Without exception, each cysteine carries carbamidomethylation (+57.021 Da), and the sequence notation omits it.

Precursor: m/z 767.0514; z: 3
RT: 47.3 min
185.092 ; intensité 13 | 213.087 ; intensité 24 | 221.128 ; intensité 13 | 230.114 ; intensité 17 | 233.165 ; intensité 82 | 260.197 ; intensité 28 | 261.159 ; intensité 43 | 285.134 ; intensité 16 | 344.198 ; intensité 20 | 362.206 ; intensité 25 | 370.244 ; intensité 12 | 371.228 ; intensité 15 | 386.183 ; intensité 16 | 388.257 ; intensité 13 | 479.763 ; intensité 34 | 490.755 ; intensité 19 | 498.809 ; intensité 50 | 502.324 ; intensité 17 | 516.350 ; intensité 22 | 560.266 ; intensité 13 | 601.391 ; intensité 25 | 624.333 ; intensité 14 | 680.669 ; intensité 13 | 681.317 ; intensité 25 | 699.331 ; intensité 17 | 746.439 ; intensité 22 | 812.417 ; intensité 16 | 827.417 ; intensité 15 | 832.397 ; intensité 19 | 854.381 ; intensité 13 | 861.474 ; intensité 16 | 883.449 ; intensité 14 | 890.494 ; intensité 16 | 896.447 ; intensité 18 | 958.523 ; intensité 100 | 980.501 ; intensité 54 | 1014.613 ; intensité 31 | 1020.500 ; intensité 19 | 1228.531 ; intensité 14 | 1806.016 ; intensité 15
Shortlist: {"LFTFHADICTLPDTEKQIK plus a sodium ion in place of a proton (+21.982 Da), site not determined": 0.90}
Source protein: Albumin (ALB, P02769)
Location: 529-547
Neutral mass: 2298.132 Da
Fragment ions:
260.197: y2+
388.257: y3+
516.350: y4+
746.439: y6+
861.474: y7+
958.523: y8+
479.763: y8++
827.417: y14++
261.159: b2+
362.206: b3+
854.381: b7+
1228.531: b10+
370.244: y3-H2O+
371.228: y3-NH3+
344.198: b3-H2O+
233.165: a2+
185.092: internal PD-CO
213.087: internal PD
285.134: internal FH
386.183: internal TFH
699.331: internal PDTEKQ

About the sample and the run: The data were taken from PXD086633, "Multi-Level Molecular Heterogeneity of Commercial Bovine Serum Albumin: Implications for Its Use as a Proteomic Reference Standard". The sample material stems from Bos taurus. Sample details: material: commercial serum albumin preparation; commercial source: Amersham/GE Healthcare; extract: reduced, carbamidomethylated, trypsin digest. The protease used was trypsin. Instrument and fragmentation method: Q Exactive, HCD.